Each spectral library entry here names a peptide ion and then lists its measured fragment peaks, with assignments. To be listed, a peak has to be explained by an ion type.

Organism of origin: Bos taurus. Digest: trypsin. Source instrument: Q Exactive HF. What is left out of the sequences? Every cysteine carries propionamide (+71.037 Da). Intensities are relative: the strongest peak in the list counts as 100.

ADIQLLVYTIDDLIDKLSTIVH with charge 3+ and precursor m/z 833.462
1368.708 | 40 y12; 1253.702 | 32 y11; 1138.659 | 24 y10; 1036.083 | 25 y18++
1025.593 | 39 y9; 979.536 | 55 y17++; 922.987 | 43 y16++; 912.514 | 58 y8
873.464 | 57 y15++; 797.478 | 31 y7; 791.931 | 44 y14++; 627.361 | 31 y11++
541.298 | 93 b5; 524.266 | 29 b5-NH3; 428.212 | 55 b4; 368.225 | 27 y3
357.176 | 24 internal DIQ; 300.154 | 72 b3; 255.144 | 78 y2; 242.149 | 100 internal IQ
229.117 | 33 internal DI; 227.174 | 47 internal LL; 201.122 | 32 internal LS; 199.180 | 62 internal LL-CO
How sure: 99%

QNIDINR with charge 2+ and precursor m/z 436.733
630.352 | 5 y5; 517.271 | 15 y4; 427.728 | 22 prec-H2O++; 402.245 | 15 y3
289.162 | 7 y2; 226.082 | 4 b2-NH3; 225.098 | 6 b2-H2O; 175.119 | 10 y1
101.071 | 5 a1; 86.097 | 100 immonium L/I; 84.045 | 9 immonium Q-NH3
How sure: 98%

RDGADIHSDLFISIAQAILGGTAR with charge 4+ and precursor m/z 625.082
905.950 | 13 b17++; 886.505 | 15 y9; 806.406 | 28 b15++; 765.369 | 10 b7
761.879 | 24 b14-H2O++; 758.445 | 33 y8; 714.347 | 57 b13++; 705.341 | 100 b13-H2O++
687.411 | 37 y7; 670.829 | 39 b12++; 614.288 | 53 b11++; 604.305 | 10 b17+++
574.330 | 73 y6; 540.758 | 38 b10++; 515.223 | 28 b5; 484.208 | 11 b9++
461.246 | 92 y5; 261.159 | 11 internal LF; 201.123 | 15 internal IS; 200.103 | 23 internal AQ
175.118 | 16 y1
How sure: 99%

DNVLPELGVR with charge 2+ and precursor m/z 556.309
882.533 | 6 y8; 783.470 | 25 y7; 670.386 | 100 y6; 444.290 | 10 y4
335.696 | 8 y6++; 329.145 | 57 b3; 311.135 | 3 b3-H2O; 301.151 | 13 a3
230.077 | 96 b2; 227.102 | 3 internal PE; 213.050 | 4 b2-NH3; 212.068 | 4 b2-H2O
202.081 | 4 a2; 175.118 | 8 y1; 102.055 | 5 immonium E; 88.039 | 4 a1
86.097 | 46 immonium L/I; 84.044 | 4 immonium E-H2O
How sure: 99%